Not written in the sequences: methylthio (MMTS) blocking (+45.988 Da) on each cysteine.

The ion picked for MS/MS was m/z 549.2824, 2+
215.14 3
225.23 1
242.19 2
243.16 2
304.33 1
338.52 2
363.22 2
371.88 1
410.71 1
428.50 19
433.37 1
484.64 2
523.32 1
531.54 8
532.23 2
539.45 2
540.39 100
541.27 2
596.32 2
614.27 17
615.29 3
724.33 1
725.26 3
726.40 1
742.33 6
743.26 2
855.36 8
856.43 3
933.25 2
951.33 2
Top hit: EILQGESGHK (0.99)
Modifications: none
Chemical formula: C46H76N14O17
Theoretical neutral mass: 1096.5513 Da
Precursor mass error: -0.9 ppm
Matched intensity: 85%
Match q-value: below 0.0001
Protein's organism: Bemisia tabaci
Order not fixed by the main ion series: G5-K10
Matched peaks: 215.14 [a2], 243.16 [b2], 428.50 [y8²⁺], 484.64 [y9²⁺], 523.32 [b5-H2O], 540.39 [prec-H2O²⁺], 614.27 [y6], 615.29 [y6 isotope], 724.33 [y7-H2O], 725.26 [y7-NH3], 726.40 [y7-NH3 isotope], 742.33 [y7], 743.26 [y7 isotope], 855.36 [y8], 856.43 [y8 isotope]

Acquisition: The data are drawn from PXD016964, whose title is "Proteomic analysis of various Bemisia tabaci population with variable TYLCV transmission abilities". Source species: Bemisia tabaci. Adults ground in liquid nitrogen, TCA-acetone precipitation, urea solubilisation, DTT reduction, MMTS blocking, trypsin digestion, SPE desalting; nanoLC C18 on LTQ Orbitrap Velos, top-10 DDA, triplicate injections with blanks. Sample details: material: whole adult insects; medium: cotton seedlings. Proteolytic enzyme: trypsin. The mass spectrometer used for acquisition was LTQ Orbitrap Velos. Low-resolution MS/MS; allow 0.5 m/z on fragment masses.